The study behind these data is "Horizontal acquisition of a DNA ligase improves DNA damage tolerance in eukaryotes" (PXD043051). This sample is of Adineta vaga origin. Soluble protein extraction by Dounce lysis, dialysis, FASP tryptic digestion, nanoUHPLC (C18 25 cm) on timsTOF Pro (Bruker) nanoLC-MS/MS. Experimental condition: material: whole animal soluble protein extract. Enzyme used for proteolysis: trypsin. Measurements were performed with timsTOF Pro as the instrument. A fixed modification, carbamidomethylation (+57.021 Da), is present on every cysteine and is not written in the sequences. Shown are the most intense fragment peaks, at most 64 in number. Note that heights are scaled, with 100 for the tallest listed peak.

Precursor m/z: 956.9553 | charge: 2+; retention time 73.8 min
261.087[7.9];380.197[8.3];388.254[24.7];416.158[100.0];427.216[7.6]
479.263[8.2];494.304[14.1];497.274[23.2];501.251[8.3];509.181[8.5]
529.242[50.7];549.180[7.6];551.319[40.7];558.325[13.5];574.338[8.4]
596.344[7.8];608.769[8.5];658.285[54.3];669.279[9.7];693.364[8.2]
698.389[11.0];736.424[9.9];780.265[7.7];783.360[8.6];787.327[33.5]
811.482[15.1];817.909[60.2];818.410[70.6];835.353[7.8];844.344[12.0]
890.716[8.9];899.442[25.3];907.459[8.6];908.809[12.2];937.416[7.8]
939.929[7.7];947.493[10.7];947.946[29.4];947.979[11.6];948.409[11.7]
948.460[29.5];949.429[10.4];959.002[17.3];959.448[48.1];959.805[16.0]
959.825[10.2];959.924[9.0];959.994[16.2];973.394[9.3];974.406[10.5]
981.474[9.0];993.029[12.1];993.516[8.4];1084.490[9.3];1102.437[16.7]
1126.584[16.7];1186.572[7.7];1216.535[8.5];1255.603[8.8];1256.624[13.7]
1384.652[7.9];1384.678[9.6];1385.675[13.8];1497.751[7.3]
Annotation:
388.254 → y3
551.319 → y4
698.389 → y5
811.482 → y6
1126.584 → y9
1384.652 → y11
1497.751 → y12
817.909 → y13²⁺
899.442 → y14²⁺
416.158 → b3
529.242 → b4
658.285 → b5
787.327 → b6
844.344 → b7
973.394 → b8
1102.437 → b9
261.087 → b2-H2O
501.251 → a4
947.946 → p-H2O²⁺
818.410 → y13²⁺ isotope
974.406 → b8 isotope
Best hit: DYHLEEGEELFYQLK, probability 99%
Mods: none; Formula: C88H125N19O29; Calculated monoisotopic mass: 1911.8891 Da; Mass error: +3.7 ppm; Cleavages seen: 12 of 14; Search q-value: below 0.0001; Observed mass: 1911.896 Da